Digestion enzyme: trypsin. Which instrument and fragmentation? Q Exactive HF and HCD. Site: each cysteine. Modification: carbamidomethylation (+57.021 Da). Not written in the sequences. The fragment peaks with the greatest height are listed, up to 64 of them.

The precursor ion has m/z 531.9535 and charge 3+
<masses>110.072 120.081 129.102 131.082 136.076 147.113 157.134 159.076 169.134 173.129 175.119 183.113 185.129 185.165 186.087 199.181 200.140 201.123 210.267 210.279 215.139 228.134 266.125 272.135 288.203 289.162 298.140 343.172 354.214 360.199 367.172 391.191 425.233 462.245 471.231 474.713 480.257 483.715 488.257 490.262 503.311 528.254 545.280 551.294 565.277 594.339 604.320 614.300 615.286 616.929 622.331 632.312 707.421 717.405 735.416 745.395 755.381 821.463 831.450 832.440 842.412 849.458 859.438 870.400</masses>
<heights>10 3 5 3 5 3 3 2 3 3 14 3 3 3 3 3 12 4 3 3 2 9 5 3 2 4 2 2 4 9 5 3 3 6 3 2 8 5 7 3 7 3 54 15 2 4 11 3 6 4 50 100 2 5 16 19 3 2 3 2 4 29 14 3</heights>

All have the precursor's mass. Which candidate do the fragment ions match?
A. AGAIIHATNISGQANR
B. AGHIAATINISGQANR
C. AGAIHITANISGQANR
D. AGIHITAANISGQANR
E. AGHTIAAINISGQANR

AGHTIAAINISGQANR (E). b and y ions matched in the spectrum: 11 for A, 13 for B, 11 for C, 11 for D and 16 for E.

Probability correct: 99%
Fragment matches: 110.072 = Imm-H; 157.134 = int IA-28; 173.129 = int IS-28; 175.119 = y1; 183.113 = int IS-18; 185.129 = int IA; 186.087 = int GQ; 200.140 = int IN-28; 201.123 = int IS; 215.139 = int TI; 228.134 = int IN; 266.125 = b3; 272.135 = y2-17; 289.162 = y2; 343.172 = y3-17; 360.199 = y3; 367.172 = b4; 425.233 = b9^2+; 462.245 = b5-18; 471.231 = y4-17; 480.257 = b5; 488.257 = y4; 528.254 = y5-17; 545.280 = y5; 551.294 = b6; 594.339 = a7; 604.320 = b7-18; 614.300 = y6-18; 615.286 = y6-17; 622.331 = b7; 632.312 = y6; 707.421 = a8; 717.405 = b8-18; 735.416 = b8; 745.395 = y7; 821.463 = a9; 831.450 = b9-18; 832.440 = b9-17; 842.412 = y8-17; 849.458 = b9; 859.438 = y8